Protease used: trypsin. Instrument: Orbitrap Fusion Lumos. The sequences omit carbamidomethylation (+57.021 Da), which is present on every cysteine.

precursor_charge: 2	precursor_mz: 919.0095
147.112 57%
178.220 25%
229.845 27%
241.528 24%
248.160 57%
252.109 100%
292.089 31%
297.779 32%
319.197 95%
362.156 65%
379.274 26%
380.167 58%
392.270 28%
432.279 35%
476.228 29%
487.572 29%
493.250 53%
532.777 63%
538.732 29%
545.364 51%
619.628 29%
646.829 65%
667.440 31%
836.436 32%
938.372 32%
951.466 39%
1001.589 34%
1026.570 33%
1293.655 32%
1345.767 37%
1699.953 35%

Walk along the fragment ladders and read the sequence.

A neutral mass of 1836.004 Da follows from the precursor at m/z 919.0095 with charge 2+.

Start at 19.018 (water plus a proton) and follow the y series from the C-terminus:
y1 147.112: +128.094 = K
y2 248.160: +101.048 = T
y3 319.197: +71.037 = A
y4 432.279: +113.082 = L/I
y5 545.364: +113.085 = L/I
y? 1001.589: +456.225 = residues not identified by this step
y? 1699.953: +698.364 = residues not identified by this step
Final y -> MH+: 137.06 = H

We read the b series from the N-terminus, starting from a proton (1.007):
b2 252.109: +251.102 = possibly H + N
b3 380.167: +128.058 = Q
b4 493.250: +113.083 = L/I
b? 836.436: +343.186 = residues not identified by this step
b? 951.466: +115.030 = D

b 252.109 plus y 1699.953 differs from the neutral mass plus two protons by 114.04 = N
b 951.466 plus y 545.364 differs from the neutral mass plus two protons by 341.19 = residues not identified by this step

So far the sequence reads HNQL[gap 343.186]D[gap 341.19]LLATK, with masses in place of the unread parts. Each L may be isoleucine.

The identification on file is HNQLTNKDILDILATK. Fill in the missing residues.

343.186 Da is TNK, whose residues add up to 343.186.
341.19 Da is ILD, whose residues add up to 341.195.
The peptide's calculated mass is 1836.011 Da.

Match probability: 99%
Peak labels: 252.11 (b2) | 319.20 (y3) | 362.16 (b3-18) | 646.83 (b11^2) | 532.78 (b9^2) | 380.17 (b3) | 147.11 (y1) | 248.16 (y2) | 493.25 (b4) | 545.36 (y5) | 951.47 (b8) | 1699.95 (y15) | 432.28 (y4) | 1001.59 (y9) | 836.44 (b7)